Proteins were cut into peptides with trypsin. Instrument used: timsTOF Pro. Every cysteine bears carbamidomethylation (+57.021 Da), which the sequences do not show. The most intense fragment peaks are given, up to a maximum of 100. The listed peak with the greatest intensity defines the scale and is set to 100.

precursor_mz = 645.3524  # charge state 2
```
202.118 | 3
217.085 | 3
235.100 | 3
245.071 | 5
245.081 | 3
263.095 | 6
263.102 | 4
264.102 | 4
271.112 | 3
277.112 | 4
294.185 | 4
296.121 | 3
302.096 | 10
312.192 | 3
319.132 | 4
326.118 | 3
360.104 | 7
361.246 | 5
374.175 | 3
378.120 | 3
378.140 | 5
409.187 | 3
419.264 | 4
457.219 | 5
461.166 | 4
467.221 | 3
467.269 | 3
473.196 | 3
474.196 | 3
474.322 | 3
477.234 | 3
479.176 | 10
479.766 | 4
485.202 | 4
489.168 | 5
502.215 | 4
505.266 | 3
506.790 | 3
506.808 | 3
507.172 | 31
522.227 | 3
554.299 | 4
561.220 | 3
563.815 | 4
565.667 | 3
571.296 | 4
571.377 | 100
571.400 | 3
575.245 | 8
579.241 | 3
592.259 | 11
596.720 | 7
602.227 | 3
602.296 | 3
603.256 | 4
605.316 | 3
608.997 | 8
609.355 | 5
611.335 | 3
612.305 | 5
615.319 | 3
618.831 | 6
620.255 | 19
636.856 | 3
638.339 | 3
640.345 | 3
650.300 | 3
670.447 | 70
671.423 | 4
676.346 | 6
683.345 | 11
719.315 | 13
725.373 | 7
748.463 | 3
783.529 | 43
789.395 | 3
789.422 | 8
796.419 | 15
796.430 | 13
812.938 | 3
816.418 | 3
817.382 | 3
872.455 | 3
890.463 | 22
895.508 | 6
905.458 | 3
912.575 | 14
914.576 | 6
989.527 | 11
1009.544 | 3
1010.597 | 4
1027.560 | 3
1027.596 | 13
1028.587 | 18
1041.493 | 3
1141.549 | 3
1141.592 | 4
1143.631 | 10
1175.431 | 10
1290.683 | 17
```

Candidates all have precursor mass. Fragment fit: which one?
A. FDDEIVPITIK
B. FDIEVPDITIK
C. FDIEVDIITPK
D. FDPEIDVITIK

A - FDDEIVPITIK. b and y ions matched to peaks: 11 for A, 4 for B, 4 for C and 4 for D.

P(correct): 0.99
Fragment assignments: 361.246 -> y3 | 474.322 -> y4 | 571.377 -> y5 | 670.447 -> y6 | 783.529 -> y7 | 912.575 -> y8 | 1027.596 -> y9 | 263.102 -> b2 | 507.172 -> b4 | 620.255 -> b5 | 719.315 -> b6 | 489.168 -> b4-H2O | 479.176 -> a4 | 592.259 -> a5 | 312.192 -> int PIT | 360.104 -> int DDE
Probably co-isolated: KPDGDVLAMNVIEEIHR (3+), giving 554.299 -> y4 | 683.345 -> y5 | 796.419 -> b8 | 796.430 -> y6 | 1009.544 -> y8 | 1041.493 -> b10